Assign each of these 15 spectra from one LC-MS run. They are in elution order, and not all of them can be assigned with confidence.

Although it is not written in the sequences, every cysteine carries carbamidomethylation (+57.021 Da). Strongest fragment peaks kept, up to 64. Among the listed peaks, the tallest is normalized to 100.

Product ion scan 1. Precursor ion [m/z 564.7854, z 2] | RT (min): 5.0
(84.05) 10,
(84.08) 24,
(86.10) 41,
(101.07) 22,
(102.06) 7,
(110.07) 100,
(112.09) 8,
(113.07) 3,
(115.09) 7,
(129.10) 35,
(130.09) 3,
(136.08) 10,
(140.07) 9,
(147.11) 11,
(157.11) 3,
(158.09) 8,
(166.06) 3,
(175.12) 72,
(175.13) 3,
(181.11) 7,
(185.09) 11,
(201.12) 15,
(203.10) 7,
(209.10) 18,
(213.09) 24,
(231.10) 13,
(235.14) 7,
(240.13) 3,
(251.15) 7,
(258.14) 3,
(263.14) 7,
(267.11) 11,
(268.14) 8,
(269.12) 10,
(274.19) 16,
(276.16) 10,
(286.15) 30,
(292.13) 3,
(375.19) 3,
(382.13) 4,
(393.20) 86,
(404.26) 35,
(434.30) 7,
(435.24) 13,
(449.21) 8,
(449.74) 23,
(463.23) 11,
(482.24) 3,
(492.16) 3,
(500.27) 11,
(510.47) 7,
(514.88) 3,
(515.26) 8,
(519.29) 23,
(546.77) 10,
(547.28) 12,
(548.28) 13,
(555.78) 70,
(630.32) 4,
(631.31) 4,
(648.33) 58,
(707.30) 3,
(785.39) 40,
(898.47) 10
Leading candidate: ETLHEDKTR (prob. 99%)
Modifications: none
Monoisotopic mass: 1127.5571 Da
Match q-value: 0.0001
Peak identities: immonium H 110.07, y6(2+) 393.20, y1 175.12, precursor-H2O(2+) 555.78, y5 648.33, immonium L/I 86.10, y6 785.39, y3 404.26, b2-H2O 213.09, immonium K-NH3 84.08, y7(2+) 449.74, y4 519.29, b2 231.10, y8(2+) 500.27, b4-H2O 463.23, int. HE 267.11, y7 898.47, immonium E-H2O 84.05, y2 276.16, immonium R-NH3 112.09, y1-NH3 158.09, a1 102.06, a2 203.10, int. LH 251.15, y5-NH3 631.31, y5-H2O 630.32, int. HED 382.13, b6-H2O 707.30, y1-H2O 157.11

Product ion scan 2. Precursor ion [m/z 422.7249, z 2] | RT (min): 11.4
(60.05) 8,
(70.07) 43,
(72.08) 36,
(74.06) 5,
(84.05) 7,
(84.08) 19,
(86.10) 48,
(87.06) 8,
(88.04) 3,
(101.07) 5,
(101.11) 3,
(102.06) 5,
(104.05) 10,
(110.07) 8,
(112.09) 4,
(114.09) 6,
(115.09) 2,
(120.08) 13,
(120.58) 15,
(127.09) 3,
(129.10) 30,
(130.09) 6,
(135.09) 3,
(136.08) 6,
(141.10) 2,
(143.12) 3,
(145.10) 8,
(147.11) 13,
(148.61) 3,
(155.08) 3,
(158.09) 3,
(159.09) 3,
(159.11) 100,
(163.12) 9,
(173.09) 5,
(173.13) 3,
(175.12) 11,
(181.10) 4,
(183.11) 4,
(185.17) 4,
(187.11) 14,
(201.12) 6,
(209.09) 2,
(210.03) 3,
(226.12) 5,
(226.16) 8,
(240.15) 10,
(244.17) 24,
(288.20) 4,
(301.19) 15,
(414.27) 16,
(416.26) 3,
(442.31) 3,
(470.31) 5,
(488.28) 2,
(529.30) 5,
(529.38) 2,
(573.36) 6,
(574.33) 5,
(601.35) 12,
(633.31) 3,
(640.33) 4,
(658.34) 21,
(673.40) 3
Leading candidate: SVEDIGPK (prob. 99%)
Modifications: none
Monoisotopic mass: 843.4338 Da
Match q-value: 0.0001
Peak identities: a2 159.11, immonium L/I 86.10, immonium P 70.07, immonium V 72.08, y1-H2O 129.10, y2 244.17, y6 658.34, immonium K-NH3 84.08, y4 414.27, y3 301.19, b2 187.11, y1 147.11, a1 60.05, y2-H2O 226.16, immonium E-H2O 84.05, y1-NH3 130.09, immonium E 102.06, y5 529.30, y6-H2O 640.33, int. GP 155.08, immonium D 88.04, int. GP-CO 127.09, immonium K 101.11

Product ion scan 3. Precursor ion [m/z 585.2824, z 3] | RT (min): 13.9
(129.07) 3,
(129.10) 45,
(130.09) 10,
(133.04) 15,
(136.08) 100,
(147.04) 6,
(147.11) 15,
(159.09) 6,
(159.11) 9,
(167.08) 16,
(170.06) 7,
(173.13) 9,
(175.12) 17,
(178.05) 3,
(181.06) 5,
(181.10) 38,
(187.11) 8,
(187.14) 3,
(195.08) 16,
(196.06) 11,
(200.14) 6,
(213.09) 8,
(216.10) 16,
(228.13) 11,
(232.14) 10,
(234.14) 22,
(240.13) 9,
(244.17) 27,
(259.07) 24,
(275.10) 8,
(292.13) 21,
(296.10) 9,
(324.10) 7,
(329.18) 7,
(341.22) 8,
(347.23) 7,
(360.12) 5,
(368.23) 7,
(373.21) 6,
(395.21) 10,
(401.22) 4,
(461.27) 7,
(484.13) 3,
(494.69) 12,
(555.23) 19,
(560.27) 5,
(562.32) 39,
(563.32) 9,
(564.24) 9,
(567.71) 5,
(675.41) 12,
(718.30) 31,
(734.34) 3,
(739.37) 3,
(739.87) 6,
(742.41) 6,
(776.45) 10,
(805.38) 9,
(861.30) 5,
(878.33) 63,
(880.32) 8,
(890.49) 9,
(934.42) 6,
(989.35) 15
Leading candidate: EM[+15.9949]TNDEKNTITNLSK (prob. 99%)
Modifications: oxidation on M2
Monoisotopic mass: 1752.8200 Da
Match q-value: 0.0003
Peak identities: y1-H2O 129.10, y5 562.32, b2-H2O 259.07, y2 234.14, y1 147.11, y6 675.41, y7 776.45, y1-NH3 130.09, y8 890.49, b2-CH4SO 213.09, y4 461.27, y3 347.23, y13(2+) iso1 739.87, b3-H2O 360.12, y13(2+) 739.37

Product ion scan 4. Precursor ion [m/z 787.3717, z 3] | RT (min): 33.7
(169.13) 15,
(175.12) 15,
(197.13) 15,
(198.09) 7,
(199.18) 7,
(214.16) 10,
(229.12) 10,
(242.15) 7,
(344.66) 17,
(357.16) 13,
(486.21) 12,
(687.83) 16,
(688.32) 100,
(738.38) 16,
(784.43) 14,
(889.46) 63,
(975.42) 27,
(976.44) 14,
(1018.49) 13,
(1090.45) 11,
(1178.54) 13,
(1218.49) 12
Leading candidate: QIQEGTVLWSQDGTEPQQCR (prob. 90%)
Modifications: only the fixed ones
Monoisotopic mass: 2359.0863 Da
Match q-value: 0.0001
Peak identities: y5 688.32, y8 975.42, y5(2+) 344.66, b7-H2O 738.38, y1 175.12, y10 1218.49, y9 1090.45, a2 214.16, b2 242.15

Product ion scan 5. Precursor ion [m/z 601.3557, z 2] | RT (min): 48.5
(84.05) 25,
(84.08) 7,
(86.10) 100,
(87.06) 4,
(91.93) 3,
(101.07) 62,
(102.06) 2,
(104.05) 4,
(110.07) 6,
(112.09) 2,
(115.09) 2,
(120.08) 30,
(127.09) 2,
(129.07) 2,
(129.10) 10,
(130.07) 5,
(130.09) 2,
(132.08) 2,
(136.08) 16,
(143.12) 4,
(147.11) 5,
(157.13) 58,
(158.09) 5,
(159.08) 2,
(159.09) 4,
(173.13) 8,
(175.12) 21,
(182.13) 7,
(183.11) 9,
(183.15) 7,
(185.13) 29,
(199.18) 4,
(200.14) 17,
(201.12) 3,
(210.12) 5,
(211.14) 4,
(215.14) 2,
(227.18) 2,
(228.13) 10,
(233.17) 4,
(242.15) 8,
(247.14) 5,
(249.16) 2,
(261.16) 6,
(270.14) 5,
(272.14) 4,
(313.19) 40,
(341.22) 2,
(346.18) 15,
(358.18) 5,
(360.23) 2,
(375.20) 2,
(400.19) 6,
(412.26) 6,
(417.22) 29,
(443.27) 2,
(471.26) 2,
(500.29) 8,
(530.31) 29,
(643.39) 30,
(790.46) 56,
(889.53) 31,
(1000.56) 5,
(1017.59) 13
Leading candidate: AIQVFLLAGNR (prob. 99%)
Modifications: none
Monoisotopic mass: 1200.6979 Da
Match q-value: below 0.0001
Peak identities: immonium L/I 86.10, immonium Q 101.07, a2 157.13, y7 790.46, b3 313.19, y8 889.53, immonium F 120.08, y6 643.39, b2 185.13, y5 530.31, y4 417.22, immonium Q-NH3 84.05, y1 175.12, int. QV-CO 200.14, y3 346.18, y9 1017.59, int. QV 228.13, int. IQ 242.15, b4 412.26, int. FL 261.16, y4-NH3 400.19, y1-NH3 158.09, int. VF 247.14, y9-NH3 1000.56, immonium N 87.06, int. LL-CO 199.18, y2-NH3 272.14, int. FL-CO 233.17, int. QVF 375.20, int. IQV 341.22, immonium R-NH3 112.09, int. LL 227.18, int. AG 129.07, int. VFL 360.23

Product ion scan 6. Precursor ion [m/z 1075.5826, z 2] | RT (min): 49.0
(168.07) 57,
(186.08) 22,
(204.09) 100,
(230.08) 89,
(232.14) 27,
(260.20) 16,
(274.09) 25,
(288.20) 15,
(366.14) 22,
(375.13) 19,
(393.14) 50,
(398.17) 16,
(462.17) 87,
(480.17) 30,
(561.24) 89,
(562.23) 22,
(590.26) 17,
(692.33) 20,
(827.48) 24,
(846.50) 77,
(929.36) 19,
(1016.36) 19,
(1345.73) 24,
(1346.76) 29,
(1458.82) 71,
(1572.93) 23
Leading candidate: DNYSVIIQENKPVGFSVLK (prob. 90%)
Modifications: none
Monoisotopic mass: 2149.1419 Da
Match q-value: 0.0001
Peak identities: b2 230.08, b5-H2O 561.24, b4-H2O 462.17, y8 846.50, y13 1458.82, b3 393.14, b4 480.17, y12 1345.73, y15-NH3(2+) 827.48, b6 692.33, b3-H2O 375.13, y2 260.20

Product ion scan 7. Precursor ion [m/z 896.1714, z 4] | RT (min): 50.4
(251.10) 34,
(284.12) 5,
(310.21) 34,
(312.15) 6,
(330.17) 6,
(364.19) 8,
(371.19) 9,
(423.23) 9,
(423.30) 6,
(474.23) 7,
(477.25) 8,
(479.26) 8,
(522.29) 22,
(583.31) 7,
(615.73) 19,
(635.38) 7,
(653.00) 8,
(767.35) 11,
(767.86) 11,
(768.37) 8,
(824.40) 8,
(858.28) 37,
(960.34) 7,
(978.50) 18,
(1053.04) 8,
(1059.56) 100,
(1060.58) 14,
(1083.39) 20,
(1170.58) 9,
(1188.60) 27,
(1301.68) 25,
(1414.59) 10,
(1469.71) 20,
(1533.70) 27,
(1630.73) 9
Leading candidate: AHMEDNCPQFLAPDPLVIPM[+15.9949]NHETEVTFQGK (prob. 60%); anything else (prob. 40%)
Peak identities: b7 858.28, int. PLV 310.21, y13 1533.70, int. PDPLV 522.29, b9 1083.39, b10(2+) 615.73, y17(2+) 978.50, y13(2+) iso1 767.86, y13(2+) 767.35, b12 1414.59, int. PDPL 423.23, y4 479.26, int. PDPLVI 635.38, a3 312.15, int. TEV 330.17, int. PLVI 423.30, int. APD 284.12

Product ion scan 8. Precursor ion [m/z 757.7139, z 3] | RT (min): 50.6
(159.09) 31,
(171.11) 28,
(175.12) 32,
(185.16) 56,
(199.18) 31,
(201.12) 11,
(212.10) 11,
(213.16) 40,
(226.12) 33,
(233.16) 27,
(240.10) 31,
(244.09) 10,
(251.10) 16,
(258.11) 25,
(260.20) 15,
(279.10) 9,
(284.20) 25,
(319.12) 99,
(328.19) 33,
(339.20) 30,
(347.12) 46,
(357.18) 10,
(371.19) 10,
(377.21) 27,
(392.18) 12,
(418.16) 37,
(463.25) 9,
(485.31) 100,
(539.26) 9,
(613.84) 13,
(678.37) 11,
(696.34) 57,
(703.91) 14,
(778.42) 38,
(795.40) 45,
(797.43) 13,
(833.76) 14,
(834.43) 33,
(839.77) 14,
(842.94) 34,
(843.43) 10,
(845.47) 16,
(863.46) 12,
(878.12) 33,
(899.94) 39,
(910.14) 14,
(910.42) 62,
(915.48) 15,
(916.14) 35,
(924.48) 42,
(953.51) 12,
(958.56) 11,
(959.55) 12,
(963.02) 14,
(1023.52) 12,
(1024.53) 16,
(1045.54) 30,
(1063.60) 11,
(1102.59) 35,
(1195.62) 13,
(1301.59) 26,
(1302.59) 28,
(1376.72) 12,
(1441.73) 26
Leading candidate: CWAQGM[+15.9949]DGWRPLQAIPQLK (prob. 90%)
Modifications: oxidation on M6
Monoisotopic mass: 2270.1089 Da
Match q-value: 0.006
Peak identities: y4 485.31, a2 319.12, b2 347.12, b3 418.16, immonium W 159.09, int. PLQ 339.20, y2 260.20, y12(2+) 703.91, y17(2+) 963.02, y15(2+) 863.46

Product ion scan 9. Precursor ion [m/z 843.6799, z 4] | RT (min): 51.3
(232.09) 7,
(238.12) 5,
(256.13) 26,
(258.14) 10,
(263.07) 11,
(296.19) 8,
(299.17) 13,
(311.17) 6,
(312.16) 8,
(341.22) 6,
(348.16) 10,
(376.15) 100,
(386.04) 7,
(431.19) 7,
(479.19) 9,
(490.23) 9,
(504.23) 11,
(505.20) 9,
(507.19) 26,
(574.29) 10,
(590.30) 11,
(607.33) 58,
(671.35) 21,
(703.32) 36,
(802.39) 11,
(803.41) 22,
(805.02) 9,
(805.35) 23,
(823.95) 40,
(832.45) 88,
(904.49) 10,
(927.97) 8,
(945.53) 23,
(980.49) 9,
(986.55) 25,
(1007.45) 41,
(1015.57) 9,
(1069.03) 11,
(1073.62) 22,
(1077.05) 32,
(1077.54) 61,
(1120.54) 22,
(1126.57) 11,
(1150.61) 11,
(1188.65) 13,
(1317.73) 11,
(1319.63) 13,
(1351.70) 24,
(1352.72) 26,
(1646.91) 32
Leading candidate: M[+15.9949]DLEKPNYIVPDYMPVVYDKLPQPPTHR (prob. 90%)
Modifications: oxidation on M1
Monoisotopic mass: 3370.6730 Da
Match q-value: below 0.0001
Peak identities: b3 376.15, y7 832.45, y18(2+) iso1 1077.54, y5 607.33, b8 1007.45, y14(2+) 823.95, y18(2+) 1077.05, y14 1646.91, int. PDYM 507.19, y11 1351.70, y8 945.53, y9 1073.62, b9 1120.54, y10 1188.65, b2 263.07, b8(2+) 504.23, y19(2+) 1126.57, y5-NH3 590.30, int. PVVYD 574.29, int. EK 258.14, a3 348.16, b4 505.20, int. PVV 296.19, b3-CH4SO 312.16

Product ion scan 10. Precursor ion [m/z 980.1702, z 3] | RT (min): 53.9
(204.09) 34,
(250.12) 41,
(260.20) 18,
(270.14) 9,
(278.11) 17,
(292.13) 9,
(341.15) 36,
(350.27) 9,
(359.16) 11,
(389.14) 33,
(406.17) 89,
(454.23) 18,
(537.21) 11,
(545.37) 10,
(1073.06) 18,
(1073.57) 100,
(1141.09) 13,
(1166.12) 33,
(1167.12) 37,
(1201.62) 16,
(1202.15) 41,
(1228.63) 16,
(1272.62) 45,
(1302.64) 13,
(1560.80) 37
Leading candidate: NYQMASVTSPSLVVECGGERVESVVIK (prob. 90%)
Modifications: only the fixed ones
Monoisotopic mass: 2937.4576 Da
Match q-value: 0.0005
Peak identities: b3 406.17, a2 250.12, y14 1560.80, y22(2+) 1166.12, b3-NH3 389.14, y20(2+) 1073.06, y2 260.20, b2 278.11, y23(2+) 1201.62, b4 537.21, y5 545.37, int. YQ 292.13

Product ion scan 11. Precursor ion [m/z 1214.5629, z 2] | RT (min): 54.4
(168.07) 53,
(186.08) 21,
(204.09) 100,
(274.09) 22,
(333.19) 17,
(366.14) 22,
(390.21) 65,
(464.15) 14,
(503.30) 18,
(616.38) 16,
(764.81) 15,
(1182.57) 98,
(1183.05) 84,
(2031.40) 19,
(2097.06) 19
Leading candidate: AM[+15.9949]EELEDREGWEYASLIGWK (prob. 60%); anything else (prob. 40%)
Peak identities: y3 390.21, y4 503.30, y2 333.19, y5 616.38

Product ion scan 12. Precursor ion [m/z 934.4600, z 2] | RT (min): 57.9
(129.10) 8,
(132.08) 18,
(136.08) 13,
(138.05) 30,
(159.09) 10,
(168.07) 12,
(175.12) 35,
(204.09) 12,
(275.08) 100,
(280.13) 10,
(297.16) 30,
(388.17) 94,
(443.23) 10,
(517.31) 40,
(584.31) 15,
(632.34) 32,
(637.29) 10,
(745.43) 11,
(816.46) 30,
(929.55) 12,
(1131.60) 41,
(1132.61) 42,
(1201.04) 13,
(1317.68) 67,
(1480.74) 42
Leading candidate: NCLYWSDLALDTIQR (prob. 99%)
Modifications: only the fixed ones
Monoisotopic mass: 1866.8934 Da
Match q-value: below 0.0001
Peak identities: b2 275.08, b3 388.17, y11 1317.68, y12 1480.74, y10 iso1 1132.61, y10 1131.60, y4 517.31, y1 175.12, y5 632.34, y7 816.46, immonium Y 136.08, y8 929.55, y6 745.43, immonium W 159.09

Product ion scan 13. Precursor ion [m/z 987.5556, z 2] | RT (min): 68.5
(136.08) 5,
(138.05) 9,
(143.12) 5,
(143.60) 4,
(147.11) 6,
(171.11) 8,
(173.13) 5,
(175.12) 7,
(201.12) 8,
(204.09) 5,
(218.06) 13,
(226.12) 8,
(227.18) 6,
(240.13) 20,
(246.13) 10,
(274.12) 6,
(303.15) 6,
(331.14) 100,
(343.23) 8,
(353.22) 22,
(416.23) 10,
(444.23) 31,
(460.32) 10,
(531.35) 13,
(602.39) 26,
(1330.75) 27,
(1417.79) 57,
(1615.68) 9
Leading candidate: IGCLLSGGLDSSLVAASLLK (prob. 90%)
Modifications: only the fixed ones
Monoisotopic mass: 1973.0867 Da
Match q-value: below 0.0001
Peak identities: b3 331.14, y15 1417.79, b4 444.23, y14 1330.75, y6 602.39, y5 531.35, int. GC 218.06, int. CL-CO 246.13, y4 460.32, a4 416.23, int. LS 201.12, b2 171.11, y1 147.11, int. CL 274.12, a3 303.15, int. LL 227.18, a2 143.12, int. LS-CO 173.13

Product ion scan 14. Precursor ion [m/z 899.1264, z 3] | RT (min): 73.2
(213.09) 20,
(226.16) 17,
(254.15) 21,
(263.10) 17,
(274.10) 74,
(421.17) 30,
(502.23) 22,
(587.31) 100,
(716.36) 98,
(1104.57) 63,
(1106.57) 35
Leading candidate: SADFVVESIGSEVGTLGFAIEGPSQAK (prob. 60%); anything else (prob. 40%)
Peak identities: y6 587.31, y7 716.36, b3 274.10, y11 1104.57, b4 421.17, b5-H2O 502.23, int. DF 263.10

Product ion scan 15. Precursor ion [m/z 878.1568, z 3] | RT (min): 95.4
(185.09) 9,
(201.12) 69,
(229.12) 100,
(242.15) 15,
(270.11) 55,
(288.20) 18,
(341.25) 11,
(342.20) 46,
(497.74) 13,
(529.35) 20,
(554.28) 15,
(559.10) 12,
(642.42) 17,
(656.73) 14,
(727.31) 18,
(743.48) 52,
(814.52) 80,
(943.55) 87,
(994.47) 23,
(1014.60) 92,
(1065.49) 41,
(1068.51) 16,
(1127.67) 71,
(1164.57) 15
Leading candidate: DLLPGDPICSPVAAVLAEATIQLIR (prob. 90%)
Modifications: only the fixed ones
Monoisotopic mass: 2631.4306 Da
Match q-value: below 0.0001
Peak identities: b2 229.12, y9 1014.60, y8 943.55, y7 814.52, y10 1127.67, a2 201.12, int. PGD 270.11, y6 743.48, b3 342.20, y4 529.35, y2 288.20, y5 642.42, b10 1068.51, int. IQ 242.15, int. SP 185.09

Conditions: Biological source: Mus musculus. The study asks how glucose availability shapes the cargo of extracellular vesicles released by gastric cancer cells. GAN-KP mouse gastric cancer cells were cultured in normal glucose, high glucose or long-term high glucose (a model of chronic diabetes), and EVs from the conditioned media were profiled by proteomics and transcriptomics. For digestion, trypsin was used. Tandem mass spectra were obtained on Q Exactive.